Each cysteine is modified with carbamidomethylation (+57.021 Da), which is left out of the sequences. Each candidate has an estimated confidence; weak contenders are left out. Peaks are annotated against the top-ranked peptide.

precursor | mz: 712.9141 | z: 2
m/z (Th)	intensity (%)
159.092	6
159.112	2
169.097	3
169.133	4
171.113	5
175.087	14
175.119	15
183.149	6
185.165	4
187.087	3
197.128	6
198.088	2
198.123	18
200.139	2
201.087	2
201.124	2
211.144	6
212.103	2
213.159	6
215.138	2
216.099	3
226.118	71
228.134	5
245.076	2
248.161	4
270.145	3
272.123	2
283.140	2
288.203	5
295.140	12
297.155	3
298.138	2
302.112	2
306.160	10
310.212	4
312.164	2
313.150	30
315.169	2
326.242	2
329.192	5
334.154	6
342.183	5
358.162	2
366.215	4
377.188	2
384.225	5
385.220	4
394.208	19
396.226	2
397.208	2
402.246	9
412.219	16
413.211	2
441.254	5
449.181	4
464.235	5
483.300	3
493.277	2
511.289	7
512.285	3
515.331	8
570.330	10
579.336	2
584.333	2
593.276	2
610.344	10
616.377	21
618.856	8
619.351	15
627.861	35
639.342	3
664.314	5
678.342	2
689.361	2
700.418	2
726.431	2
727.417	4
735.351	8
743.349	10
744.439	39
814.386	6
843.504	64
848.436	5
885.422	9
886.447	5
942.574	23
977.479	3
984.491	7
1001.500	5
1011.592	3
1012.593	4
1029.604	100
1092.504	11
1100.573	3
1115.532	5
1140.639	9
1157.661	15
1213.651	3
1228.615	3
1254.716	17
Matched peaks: 175.119 -> y1 +R, 288.203 -> y2 +I, 402.246 -> y3 +N, 515.331 -> y4 +I, 616.377 -> y5 +T, 744.439 -> y6 +Q, 843.504 -> y7 +V, 942.574 -> y8 +V, 1029.604 -> y9 +S, 1157.661 -> y10 +Q, 579.336 -> y10 2+, 1254.716 -> y11 +P, 627.861 -> y11 2+, 171.113 -> b2 +AV, 396.226 -> b4 +PQ, 385.220 -> y3-NH3, 726.431 -> y6-H2O, 1011.592 -> y9-H2O, 1140.639 -> y10-NH3, 570.330 -> y10-H2O 2+, 618.856 -> y11-H2O 2+, 619.351 -> y11-NH3 2+, 169.133 -> int(VP-CO), 197.128 -> int(VP), 198.088 -> int(QS-H2O), 198.123 -> int(PQ-CO), 200.139 -> int(VQ-CO), 215.138 -> int(TI), 216.099 -> int(QS), 226.118 -> int(PQ), 228.134 -> int(VQ), 295.140 -> int(PQS-H2O), 297.155 -> int(QSV-H2O), 313.150 -> int(PQS), 315.169 -> int(QSV), 412.219 -> int(VPQS), 511.289 -> int(PQSVV), 639.342 -> int(PQSVVQ), 1012.593 -> y9-H2O isotope
Peptide call: AVPQSVVQTINIR
Confidence in the match: high
Modifications: none | Bond coverage: 11 of 12 | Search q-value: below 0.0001 | Organism: Ruegeria pomeroyi | Neutral mass: 1423.814 Da
Likely also present: FWDEIAAESETK, charge 2, m/z 713.33; its peaks: 248.161 -> y2, 334.154 -> b2, 449.181 -> b3, 464.235 -> y4, 593.276 -> y5, 664.314 -> y6, 735.351 -> y7, 848.436 -> y8, 977.479 -> y9, 1092.504 -> y10

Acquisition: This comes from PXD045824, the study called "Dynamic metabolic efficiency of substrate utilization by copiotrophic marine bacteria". Species listed for the study: Alteromonas macleodii and Ruegeria pomeroyi DSS-3. The proteins underwent trypsin digestion. MS/MS acquired on Orbitrap Fusion.